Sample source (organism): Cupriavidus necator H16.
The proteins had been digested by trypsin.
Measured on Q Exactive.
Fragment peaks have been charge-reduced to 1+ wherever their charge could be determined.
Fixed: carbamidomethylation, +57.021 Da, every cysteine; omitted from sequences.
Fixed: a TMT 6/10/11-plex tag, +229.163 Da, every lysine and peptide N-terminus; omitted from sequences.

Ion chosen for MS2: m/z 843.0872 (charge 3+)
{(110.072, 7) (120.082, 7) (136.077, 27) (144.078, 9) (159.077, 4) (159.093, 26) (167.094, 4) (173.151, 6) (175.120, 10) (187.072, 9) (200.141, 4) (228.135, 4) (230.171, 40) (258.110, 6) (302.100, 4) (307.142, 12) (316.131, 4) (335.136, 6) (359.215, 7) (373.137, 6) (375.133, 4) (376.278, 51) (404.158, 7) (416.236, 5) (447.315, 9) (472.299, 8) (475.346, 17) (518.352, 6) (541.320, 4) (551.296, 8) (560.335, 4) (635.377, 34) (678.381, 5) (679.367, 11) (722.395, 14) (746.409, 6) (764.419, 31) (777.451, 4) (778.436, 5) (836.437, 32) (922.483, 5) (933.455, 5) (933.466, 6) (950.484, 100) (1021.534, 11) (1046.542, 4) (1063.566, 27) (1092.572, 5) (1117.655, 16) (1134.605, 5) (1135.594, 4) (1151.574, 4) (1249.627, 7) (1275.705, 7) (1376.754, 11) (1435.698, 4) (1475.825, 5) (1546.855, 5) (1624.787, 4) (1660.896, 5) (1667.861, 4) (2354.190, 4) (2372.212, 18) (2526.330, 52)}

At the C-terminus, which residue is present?
Lysine, written K.

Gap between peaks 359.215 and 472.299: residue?
For a gap of 113.084, the match is leucine or isoleucine (L/I), with residue mass 113.084.

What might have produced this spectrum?
ELSYNNIADADAAWECVK, almost certain, 99%

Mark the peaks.
imm. Y at 136.077; internal AD-CO at 159.077; imm. W at 159.093; internal AD at 187.072; internal NI-CO at 200.141; internal NI at 228.135; intact tag at 230.171; internal ADA at 258.110; internal DAD at 302.100; internal WE at 316.131; b1 at 359.215; internal ADAD at 373.137; y1 at 376.278; b2 at 472.299; y2 at 475.346; b3-H2O at 541.320; y3 at 635.377; b4 at 722.395; y4-H2O at 746.409; y4 at 764.419; b5 at 836.437; a6 at 922.483; b6-NH3 at 933.455; y5-NH3 at 933.466; b6 at 950.484; y6 at 1021.534; b7-NH3 at 1046.542; b7 at 1063.566; y7 at 1092.572; b8 at 1134.605; b9 at 1249.627; b11 at 1435.698

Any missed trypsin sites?
No, none.

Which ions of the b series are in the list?
b1, b2, b4, b5, b6, b7, b8, b9 and b11.

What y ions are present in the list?
y1, y2, y3, y4, y6 and y7.